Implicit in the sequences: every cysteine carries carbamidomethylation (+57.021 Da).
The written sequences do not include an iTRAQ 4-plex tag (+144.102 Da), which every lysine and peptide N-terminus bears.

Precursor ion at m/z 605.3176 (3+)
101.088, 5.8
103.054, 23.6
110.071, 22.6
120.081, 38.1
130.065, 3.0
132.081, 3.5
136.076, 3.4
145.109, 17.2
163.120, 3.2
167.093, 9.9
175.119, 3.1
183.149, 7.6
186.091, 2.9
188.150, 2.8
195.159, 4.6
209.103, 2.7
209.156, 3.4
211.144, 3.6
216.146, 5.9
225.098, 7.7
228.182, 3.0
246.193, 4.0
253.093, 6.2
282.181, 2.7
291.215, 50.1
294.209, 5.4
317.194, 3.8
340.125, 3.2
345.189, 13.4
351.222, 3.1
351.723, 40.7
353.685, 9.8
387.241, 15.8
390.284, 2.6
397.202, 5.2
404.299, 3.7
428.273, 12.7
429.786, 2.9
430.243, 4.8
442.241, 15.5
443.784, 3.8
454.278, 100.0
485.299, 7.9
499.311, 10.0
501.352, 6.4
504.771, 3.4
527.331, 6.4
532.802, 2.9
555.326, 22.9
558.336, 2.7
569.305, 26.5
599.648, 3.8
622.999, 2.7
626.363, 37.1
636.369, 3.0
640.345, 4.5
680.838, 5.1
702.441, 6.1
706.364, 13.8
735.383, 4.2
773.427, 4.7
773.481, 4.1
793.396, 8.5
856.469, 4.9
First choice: AEPLAFTFSHDYK
Confidence: 99%
Other possibilities: none in contention
Modifications: only the fixed ones
Monoisotopic mass: 1812.9290 Da
Precursor error: +1.1 ppm
Intensity explained: 67%
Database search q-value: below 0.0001
Neutral mass: 1812.931 Da
Assigned peaks: y1 at 291.215 | y2 at 454.278 | y3 at 569.305 | y4 at 706.364 | y4++ at 353.685 | y5 at 793.396 | y5++ at 397.202 | y11++ at 735.383 | b1 at 216.146 | b2 at 345.189 | b3 at 442.241 | b4 at 555.326 | b5 at 626.363 | b6 at 773.427 | b11++ at 680.838 | b7-H2O at 856.469 | a1 at 188.150 | a2 at 317.194 | a4 at 527.331 | int. PL-CO at 183.149 | int. PL at 211.144 | int. SH at 225.098 | int. HD at 253.093 | int. PLA at 282.181 | int. SHD at 340.125 | immonium H at 110.071 | immonium F at 120.081 | immonium Y at 136.076 | whole tag at 145.109

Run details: The sample is from Homo sapiens. The study examines the proteomic basis of intracranial aneurysm formation, rupture and subsequent cerebral vasospasm. Pooled brain vessel tissue and serum from three patient subgroups with intracranial aneurysm and a control group without cerebrovascular disorder were compared by iTRAQ labelling, with each run holding all four groups. Sample conditions: material: brain vessel tissue; groups in itraq mix: control and three intracranial aneurysm subgroups (pooled). Digestion protease: trypsin. Fragment spectra were generated by HCD and measured on LTQ Orbitrap.